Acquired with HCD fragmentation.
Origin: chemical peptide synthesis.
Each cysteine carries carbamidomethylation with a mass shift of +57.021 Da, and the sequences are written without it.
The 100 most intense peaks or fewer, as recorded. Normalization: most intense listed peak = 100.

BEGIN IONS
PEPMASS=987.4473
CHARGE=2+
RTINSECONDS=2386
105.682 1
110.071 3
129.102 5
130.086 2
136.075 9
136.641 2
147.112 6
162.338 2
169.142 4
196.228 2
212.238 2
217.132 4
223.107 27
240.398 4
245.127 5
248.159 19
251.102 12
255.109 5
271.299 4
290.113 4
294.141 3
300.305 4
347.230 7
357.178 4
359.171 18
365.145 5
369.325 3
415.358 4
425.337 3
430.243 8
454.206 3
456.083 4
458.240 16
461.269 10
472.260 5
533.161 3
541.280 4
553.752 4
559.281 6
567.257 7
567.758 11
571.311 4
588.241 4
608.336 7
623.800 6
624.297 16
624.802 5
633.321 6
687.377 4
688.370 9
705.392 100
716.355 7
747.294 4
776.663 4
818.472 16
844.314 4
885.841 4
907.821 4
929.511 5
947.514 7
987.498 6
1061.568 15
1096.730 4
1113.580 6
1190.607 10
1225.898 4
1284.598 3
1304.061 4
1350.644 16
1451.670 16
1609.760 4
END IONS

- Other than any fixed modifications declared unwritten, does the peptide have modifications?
  No, none.

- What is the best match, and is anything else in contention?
  SYNGTTCENELPFNVTK, probability 99%

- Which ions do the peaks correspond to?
  y1-H2O = 129.102, y1-NH3 = 130.086, immonium Y = 136.075, y1 = 147.112, internal PF-CO = 217.132, a2 = 223.107, internal PF = 245.127, y2 = 248.159, b2 = 251.102, y3 = 347.230, internal NEL = 357.178, internal PFN = 359.171, b3 = 365.145, internal PFNV = 458.240, y4 = 461.269, y5 = 608.336, y6-H2O = 687.377, y6-NH3 = 688.370, y6 = 705.392, y7 = 818.472, y8-H2O = 929.511, y8 = 947.514, y9 = 1061.568, y10 = 1190.607, y11 = 1350.644, y12 = 1451.670, y14 = 1609.760

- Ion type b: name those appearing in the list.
  b2 and b3.

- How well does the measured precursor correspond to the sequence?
  Theory gives m/z 987.4491; the error is then -1.8 ppm.